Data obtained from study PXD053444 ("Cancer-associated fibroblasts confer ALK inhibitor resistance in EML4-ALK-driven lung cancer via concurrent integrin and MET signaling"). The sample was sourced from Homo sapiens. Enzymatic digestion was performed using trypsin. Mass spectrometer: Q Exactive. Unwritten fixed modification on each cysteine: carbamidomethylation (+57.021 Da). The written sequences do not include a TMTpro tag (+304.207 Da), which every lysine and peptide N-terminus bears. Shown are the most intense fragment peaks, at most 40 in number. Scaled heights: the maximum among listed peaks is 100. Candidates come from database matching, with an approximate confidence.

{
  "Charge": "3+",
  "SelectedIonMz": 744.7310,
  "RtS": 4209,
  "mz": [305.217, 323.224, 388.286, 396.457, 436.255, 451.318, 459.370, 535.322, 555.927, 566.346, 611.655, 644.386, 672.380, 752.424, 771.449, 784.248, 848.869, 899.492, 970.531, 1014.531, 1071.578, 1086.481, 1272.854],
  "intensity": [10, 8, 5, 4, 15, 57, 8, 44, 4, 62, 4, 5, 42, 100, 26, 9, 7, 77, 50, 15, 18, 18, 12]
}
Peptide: MVHVQDFTAFWDK
Assignment confidence: 0.99
PTMs: only the fixed ones
Error: +0.8 ppm
Cleavages seen: 10 of 12
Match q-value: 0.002
Protein: ATP-binding cassette sub-family C member 4 (ABCC4, O15439)
Protein's organism: Homo sapiens
Observed mass: 2231.171 Da
Identified fragments:
m/z 451.318: y1
m/z 566.346: y2
m/z 752.424: y3
m/z 970.531: y5
m/z 1071.578: y6
m/z 436.255: b1
m/z 535.322: b2
m/z 672.380: b3
m/z 771.449: b4
m/z 1014.531: b6
m/z 644.386: a3